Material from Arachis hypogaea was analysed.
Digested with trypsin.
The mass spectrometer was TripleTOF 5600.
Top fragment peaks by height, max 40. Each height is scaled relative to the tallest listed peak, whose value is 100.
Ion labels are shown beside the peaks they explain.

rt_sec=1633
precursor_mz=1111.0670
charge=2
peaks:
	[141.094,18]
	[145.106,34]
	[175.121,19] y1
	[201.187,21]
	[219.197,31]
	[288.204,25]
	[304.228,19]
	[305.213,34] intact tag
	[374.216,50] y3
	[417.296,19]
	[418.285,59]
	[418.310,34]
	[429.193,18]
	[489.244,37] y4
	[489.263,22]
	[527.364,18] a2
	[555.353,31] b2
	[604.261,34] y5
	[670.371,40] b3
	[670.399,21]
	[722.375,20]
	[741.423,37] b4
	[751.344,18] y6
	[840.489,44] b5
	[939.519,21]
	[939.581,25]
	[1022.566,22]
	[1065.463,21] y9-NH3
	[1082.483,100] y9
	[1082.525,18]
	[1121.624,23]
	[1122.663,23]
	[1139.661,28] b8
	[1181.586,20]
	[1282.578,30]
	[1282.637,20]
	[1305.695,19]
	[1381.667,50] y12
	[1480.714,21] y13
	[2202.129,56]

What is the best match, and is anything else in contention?
1) (+304.21)-IHDAVVTVPAYFN(+0.98)DAQR [0.99]